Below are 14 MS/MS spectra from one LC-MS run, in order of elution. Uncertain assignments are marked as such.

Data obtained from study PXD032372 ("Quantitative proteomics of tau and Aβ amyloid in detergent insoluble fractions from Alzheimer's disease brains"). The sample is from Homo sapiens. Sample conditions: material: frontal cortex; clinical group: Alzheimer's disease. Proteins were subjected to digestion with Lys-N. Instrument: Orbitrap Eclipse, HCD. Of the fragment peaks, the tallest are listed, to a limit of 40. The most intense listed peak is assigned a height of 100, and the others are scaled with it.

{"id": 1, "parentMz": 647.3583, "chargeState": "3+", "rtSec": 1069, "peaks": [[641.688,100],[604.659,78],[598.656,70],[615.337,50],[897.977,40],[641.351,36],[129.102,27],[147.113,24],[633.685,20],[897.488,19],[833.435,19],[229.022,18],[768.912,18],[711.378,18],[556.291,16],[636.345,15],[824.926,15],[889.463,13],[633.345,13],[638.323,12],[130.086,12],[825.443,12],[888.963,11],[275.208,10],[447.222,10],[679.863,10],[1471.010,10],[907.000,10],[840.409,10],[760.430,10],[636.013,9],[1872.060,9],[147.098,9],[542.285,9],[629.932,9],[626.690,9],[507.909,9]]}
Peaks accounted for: [(641.688, "p-17^3+"), (604.659, "y15^3+"), (897.977, "y15-17^2+"), (641.351, "p-18^3+"), (129.102, "y1-18"), (147.113, "y1"), (897.488, "b15^2+"), (833.435, "b14^2+"), (768.912, "b13^2+"), (711.378, "b6"), (824.926, "b14-17^2+"), (889.463, "b15-17^2+ iso1"), (633.345, "b10^2+"), (130.086, "y1-17"), (888.963, "b15-17^2+"), (275.208, "y2"), (679.863, "y11^2+"), (840.409, "b7")]
Proposed peptide: KPRAEEERRIAAEEKK, 0.90
Taxon: Homo sapiens

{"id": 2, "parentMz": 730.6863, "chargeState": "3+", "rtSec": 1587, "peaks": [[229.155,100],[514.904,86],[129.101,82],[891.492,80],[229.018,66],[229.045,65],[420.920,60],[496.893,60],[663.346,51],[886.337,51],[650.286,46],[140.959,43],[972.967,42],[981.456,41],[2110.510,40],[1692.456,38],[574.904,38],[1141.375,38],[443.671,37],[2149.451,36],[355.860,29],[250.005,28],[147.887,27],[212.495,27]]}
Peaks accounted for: [(229.155, "y2"), (891.492, "y8"), (663.346, "internal PPKPDQ"), (886.337, "b7"), (650.286, "b11^2+"), (981.456, "b17^2+"), (443.671, "b7^2+")]
Proposed peptide: KEEDC(+57.02)HSPTSKPPKPDQPL, 0.60

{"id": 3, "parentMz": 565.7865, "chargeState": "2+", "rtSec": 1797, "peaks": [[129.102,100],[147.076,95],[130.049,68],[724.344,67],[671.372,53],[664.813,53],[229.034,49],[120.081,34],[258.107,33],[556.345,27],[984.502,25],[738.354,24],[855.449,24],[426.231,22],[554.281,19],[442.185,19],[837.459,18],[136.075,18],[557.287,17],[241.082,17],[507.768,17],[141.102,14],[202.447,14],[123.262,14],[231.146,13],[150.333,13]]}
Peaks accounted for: [(147.076, "y1"), (130.049, "y1-17"), (671.372, "b6"), (258.107, "y2-18"), (556.345, "b5"), (984.502, "b9"), (855.449, "b8"), (426.231, "b4-17")]
Proposed peptide: KSVQIDPSEQ, 0.90

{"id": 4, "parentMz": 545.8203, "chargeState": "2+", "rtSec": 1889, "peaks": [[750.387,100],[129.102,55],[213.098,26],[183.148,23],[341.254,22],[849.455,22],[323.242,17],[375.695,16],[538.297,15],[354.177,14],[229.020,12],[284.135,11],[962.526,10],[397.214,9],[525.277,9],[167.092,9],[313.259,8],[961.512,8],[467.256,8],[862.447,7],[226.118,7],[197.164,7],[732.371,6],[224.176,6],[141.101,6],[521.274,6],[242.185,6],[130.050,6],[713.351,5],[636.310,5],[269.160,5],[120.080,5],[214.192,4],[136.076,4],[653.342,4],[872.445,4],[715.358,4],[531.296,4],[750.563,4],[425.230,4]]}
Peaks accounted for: [(750.387, "y7"), (341.254, "b3"), (849.455, "y8"), (323.242, "b3-18"), (375.695, "y7^2+"), (313.259, "a3"), (224.176, "b2-18"), (242.185, "b2"), (636.310, "y6-17"), (214.192, "a2"), (425.230, "y8^2+")]
Proposed peptide: KLVPAIQNAH, 0.90
Taxon: Homo sapiens

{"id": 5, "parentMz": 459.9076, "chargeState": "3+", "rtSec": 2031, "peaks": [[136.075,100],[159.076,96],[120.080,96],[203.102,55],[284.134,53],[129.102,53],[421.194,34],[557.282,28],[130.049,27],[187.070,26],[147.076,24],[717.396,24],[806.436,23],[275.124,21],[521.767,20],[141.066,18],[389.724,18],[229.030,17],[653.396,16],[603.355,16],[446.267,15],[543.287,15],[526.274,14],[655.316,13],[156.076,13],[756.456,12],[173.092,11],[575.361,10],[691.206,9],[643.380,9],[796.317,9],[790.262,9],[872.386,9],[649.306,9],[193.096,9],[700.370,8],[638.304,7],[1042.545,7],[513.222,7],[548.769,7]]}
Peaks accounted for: [(120.080, "Imm-F"), (557.282, "b10^2+"), (521.767, "b9^2+"), (1042.545, "b9"), (548.769, "b10-17^2+")]
Proposed peptide: KINNRASEEAFV, 0.60

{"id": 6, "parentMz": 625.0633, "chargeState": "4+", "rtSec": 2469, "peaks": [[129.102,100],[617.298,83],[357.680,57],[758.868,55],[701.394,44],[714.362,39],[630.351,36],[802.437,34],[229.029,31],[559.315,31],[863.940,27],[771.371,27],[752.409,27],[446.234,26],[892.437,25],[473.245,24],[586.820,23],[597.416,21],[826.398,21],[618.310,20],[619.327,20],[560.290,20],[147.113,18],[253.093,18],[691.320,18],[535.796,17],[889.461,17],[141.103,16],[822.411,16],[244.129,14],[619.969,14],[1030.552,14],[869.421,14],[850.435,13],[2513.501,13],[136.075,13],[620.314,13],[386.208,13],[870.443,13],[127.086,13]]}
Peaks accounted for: [(617.298, "y7"), (357.680, "y8^2+"), (758.868, "b14^2+"), (714.362, "y8"), (863.940, "b16^2+"), (771.371, "y9"), (892.437, "b17^2+"), (473.245, "y5"), (691.320, "b7"), (244.129, "b2"), (386.208, "y4")]
Proposed peptide: KDSTSTAPDSQRLEPLGPGSSGRPG, 0.90
Taxon: Homo sapiens

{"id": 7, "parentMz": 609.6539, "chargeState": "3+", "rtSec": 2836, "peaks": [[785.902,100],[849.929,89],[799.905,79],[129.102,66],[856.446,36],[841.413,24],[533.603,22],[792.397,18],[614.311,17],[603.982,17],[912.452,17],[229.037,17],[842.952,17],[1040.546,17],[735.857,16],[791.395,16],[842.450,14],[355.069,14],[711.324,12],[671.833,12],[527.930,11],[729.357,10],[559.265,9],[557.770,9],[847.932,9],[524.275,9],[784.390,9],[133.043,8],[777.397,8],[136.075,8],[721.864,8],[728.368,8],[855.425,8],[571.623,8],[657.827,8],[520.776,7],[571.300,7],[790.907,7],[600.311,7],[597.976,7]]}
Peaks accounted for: [(785.902, "y13^2+"), (849.929, "y14^2+"), (799.905, "b13^2+"), (856.446, "b14^2+"), (841.413, "y14-17^2+"), (603.982, "p-17^3+"), (1040.546, "b9"), (791.395, "b13-17^2+"), (729.357, "y12^2+"), (559.265, "internal LRC(+57.02)E"), (847.932, "b14-17^2+"), (133.043, "Imm-C(cam)"), (520.776, "b9^2+"), (790.907, "b13-18^2+")]
Proposed peptide: KQLVRDNADLRC(+57.02)ELP, 0.90

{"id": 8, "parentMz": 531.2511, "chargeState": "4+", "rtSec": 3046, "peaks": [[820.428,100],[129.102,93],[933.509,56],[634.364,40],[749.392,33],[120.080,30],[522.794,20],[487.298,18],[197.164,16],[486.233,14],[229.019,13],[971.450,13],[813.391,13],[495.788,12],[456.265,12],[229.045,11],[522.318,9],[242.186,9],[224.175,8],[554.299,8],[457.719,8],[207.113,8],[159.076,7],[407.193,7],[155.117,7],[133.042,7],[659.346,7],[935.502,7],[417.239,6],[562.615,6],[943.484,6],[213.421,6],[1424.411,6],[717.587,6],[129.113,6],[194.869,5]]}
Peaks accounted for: [(120.080, "Imm-F"), (486.233, "y9^2+"), (971.450, "y9"), (813.391, "y7"), (242.186, "b2"), (224.175, "b2-18"), (554.299, "y4"), (457.719, "y8^2+"), (407.193, "y7^2+"), (133.042, "Imm-C(cam)"), (659.346, "b6"), (417.239, "y3"), (129.113, "Imm-R")]
Proposed peptide: KLSLC(+57.02)GEESFGTGSDHIRE, 0.90
Taxon: Homo sapiens
Probably co-isolated: KLADFGLARA (2+), giving y5 487.298, y6 634.364, y7 749.392, y8 820.428, y9 933.509

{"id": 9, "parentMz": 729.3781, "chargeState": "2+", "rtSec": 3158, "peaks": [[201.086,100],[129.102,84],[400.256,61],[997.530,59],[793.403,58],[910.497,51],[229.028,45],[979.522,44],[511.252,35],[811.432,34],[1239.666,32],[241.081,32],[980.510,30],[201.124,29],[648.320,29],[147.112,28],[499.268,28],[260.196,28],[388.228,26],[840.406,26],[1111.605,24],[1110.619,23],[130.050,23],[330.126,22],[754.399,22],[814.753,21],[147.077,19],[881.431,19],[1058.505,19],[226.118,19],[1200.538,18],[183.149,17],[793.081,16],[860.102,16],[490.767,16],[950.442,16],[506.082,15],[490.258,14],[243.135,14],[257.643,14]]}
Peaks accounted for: [(201.086, "y2-18"), (400.256, "b4"), (997.530, "b11"), (910.497, "b10"), (979.522, "b11-18"), (511.252, "internal PAGEGV"), (811.432, "b9"), (1239.666, "b13"), (980.510, "b11-17"), (201.124, "internal TV"), (499.268, "b11^2+"), (1110.619, "b12"), (330.126, "y3-18"), (754.399, "b8"), (1058.505, "y11"), (226.118, "internal PAG"), (490.258, "b11-18^2+"), (243.135, "internal LE")]
Proposed peptide: KATVPAGEGVSLEEA, 0.99
Taxon: Homo sapiens

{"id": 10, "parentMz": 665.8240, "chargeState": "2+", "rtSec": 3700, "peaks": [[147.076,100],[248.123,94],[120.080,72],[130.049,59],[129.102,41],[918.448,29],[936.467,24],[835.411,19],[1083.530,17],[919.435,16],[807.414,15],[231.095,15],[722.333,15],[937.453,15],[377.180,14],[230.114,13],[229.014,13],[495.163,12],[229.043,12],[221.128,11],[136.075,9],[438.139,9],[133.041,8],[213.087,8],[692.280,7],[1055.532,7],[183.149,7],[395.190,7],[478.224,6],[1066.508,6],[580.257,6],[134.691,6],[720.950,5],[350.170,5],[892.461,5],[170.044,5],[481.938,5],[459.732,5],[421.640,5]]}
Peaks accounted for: [(147.076, "y1"), (248.123, "y2"), (120.080, "Imm-F"), (130.049, "y1-17"), (918.448, "b8-18"), (936.467, "b8"), (835.411, "b7"), (1083.530, "b9"), (919.435, "b8-17"), (807.414, "a7"), (231.095, "y2-17"), (722.333, "b6"), (377.180, "y3-18"), (230.114, "y2-18"), (495.163, "internal C(+57.02)NYG"), (136.075, "Imm-Y"), (133.041, "Imm-C(cam)"), (1055.532, "a9"), (395.190, "y3"), (478.224, "y4-18"), (1066.508, "b9-17"), (350.170, "internal TFT"), (459.732, "b8-18^2+")]
Proposed peptide: KVC(+57.02)NYGLTFTQ, 0.99
Taxon: Homo sapiens

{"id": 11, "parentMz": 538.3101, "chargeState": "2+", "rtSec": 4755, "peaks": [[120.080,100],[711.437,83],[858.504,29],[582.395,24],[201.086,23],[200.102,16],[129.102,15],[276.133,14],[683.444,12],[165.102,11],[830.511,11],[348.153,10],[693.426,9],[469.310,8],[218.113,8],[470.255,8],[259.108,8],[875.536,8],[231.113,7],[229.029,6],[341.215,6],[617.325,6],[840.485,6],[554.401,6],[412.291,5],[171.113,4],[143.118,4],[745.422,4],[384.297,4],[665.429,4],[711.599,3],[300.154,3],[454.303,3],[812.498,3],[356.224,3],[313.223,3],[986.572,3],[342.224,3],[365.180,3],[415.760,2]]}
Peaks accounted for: [(120.080, "Imm-F"), (711.437, "b7"), (858.504, "b8"), (582.395, "b6"), (201.086, "y2-17"), (200.102, "y2-18"), (276.133, "internal FQ"), (683.444, "a7"), (830.511, "a8"), (348.153, "y3-17"), (693.426, "b7-18"), (469.310, "b5"), (218.113, "y2"), (341.215, "internal LGLG"), (554.401, "a6"), (412.291, "b4"), (171.113, "internal LG"), (143.118, "internal LG-28"), (384.297, "a4"), (300.154, "internal GLE"), (356.224, "b7^2+"), (986.572, "b9"), (365.180, "y3")]
Proposed peptide: KLGLGLEFQA, 0.99
Taxon: Homo sapiens

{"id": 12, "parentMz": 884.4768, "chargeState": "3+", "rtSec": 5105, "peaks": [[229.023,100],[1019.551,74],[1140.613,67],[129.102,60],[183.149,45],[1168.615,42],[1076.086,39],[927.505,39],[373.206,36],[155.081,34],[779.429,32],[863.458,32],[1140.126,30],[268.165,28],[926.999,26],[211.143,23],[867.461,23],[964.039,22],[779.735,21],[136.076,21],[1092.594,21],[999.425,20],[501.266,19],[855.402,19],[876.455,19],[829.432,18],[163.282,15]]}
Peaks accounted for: [(1019.551, "b19^2+"), (1168.615, "b22^2+"), (1076.086, "b20^2+"), (927.505, "y9"), (373.206, "y4"), (1140.126, "b21^2+"), (268.165, "internal GPI"), (926.999, "b17^2+"), (501.266, "y5")]
Proposed peptide: KLGLVGWVQNTDRGTVQGQLQGPIS, 0.90
Taxon: Homo sapiens

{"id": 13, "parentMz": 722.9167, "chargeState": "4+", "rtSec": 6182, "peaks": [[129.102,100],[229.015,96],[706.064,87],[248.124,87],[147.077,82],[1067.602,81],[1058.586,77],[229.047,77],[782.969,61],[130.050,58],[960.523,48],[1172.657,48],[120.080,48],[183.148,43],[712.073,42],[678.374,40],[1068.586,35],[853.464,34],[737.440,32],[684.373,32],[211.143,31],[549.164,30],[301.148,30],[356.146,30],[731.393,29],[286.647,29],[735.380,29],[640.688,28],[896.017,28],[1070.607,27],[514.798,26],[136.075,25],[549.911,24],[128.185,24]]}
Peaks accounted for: [(248.124, "y2"), (147.077, "y1"), (1067.602, "b19^2+"), (1058.586, "b19-18^2+"), (782.969, "b14^2+"), (130.050, "y1-17"), (960.523, "b17^2+"), (1172.657, "b21^2+"), (712.073, "b19^3+"), (678.374, "b18^3+"), (211.143, "b2-17"), (301.148, "y3-18"), (356.146, "internal PEE"), (640.688, "b17^3+"), (896.017, "b16^2+"), (136.075, "Imm-Y")]
Proposed peptide: KVLVAQHDVYKGLLPEELTPLILATQ, 0.90
Taxon: Homo sapiens

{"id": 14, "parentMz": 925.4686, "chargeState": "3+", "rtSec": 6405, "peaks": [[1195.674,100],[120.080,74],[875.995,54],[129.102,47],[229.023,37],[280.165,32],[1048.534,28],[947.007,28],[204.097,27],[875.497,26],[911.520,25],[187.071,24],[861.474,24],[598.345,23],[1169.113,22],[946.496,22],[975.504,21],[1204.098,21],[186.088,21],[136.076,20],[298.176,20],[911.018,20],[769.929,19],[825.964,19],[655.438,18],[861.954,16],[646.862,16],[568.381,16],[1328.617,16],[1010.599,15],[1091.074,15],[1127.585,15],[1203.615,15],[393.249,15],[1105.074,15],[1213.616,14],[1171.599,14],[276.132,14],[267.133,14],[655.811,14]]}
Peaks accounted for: [(120.080, "Imm-F"), (1048.534, "b19^2+"), (204.097, "y2"), (187.071, "y2-17"), (1169.113, "b21^2+"), (946.496, "b17^2+"), (1204.098, "b22-17^2+"), (186.088, "y2-18"), (136.076, "Imm-Y"), (1203.615, "b22-18^2+"), (1105.074, "b20^2+")]
Proposed peptide: KGLLTYTSWEDALSRVAGM(+15.99)LQSFQG, 0.60